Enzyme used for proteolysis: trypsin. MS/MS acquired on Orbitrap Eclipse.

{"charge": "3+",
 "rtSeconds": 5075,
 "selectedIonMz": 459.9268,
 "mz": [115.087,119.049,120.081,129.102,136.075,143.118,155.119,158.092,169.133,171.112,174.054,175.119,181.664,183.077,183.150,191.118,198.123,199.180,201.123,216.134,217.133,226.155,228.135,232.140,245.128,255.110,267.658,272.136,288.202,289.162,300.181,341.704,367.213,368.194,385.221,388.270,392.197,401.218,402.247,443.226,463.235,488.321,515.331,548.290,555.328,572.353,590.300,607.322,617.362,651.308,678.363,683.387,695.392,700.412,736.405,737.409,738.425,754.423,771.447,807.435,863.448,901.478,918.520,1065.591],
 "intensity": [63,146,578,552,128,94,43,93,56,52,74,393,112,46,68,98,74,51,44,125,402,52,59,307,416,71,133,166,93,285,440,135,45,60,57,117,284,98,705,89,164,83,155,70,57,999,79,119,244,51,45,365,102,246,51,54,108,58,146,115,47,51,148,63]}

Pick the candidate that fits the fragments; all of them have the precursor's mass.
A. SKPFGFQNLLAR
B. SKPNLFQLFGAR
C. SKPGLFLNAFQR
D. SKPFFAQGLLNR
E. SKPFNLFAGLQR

Pick D, SKPFFAQGLLNR. Matching the b and y ions to the spectrum gives 4 for A, 3 for B, 3 for C, 13 for D and 4 for E.

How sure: 0.95
Runners-up: KSPFFAQGLLNR [0.05]
Peak labels for the leading candidate: imm. F (120.081) | internal-GL-CO (143.118) | y1-NH3+ (158.092) | internal-GL (171.112) | y1+ (175.119) | b2-H2O+ (198.123) | b2+ (216.134) | internal-PF-CO (217.133) | internal-KP (226.155) | internal-LN (228.135) | internal-PF (245.128) | y2-NH3+ (272.136) | y2+ (289.162) | y3-NH3+ (385.221) | internal-PFF (392.197) | y3+ (402.247) | b4-NH3+ (443.226) | internal-PFFA (463.235) | y4+ (515.331) | y5-NH3+ (555.328) | y5+ (572.353) | b5-NH3+ (590.300) | b5+ (607.322) | b6+ (678.363) | y6-NH3+ (683.387) | y6+ (700.412) | y7-NH3+ (754.423) | y7+ (771.447) | b8+ (863.448) | y8-NH3+ (901.478) | y8+ (918.520) | y9+ (1065.591)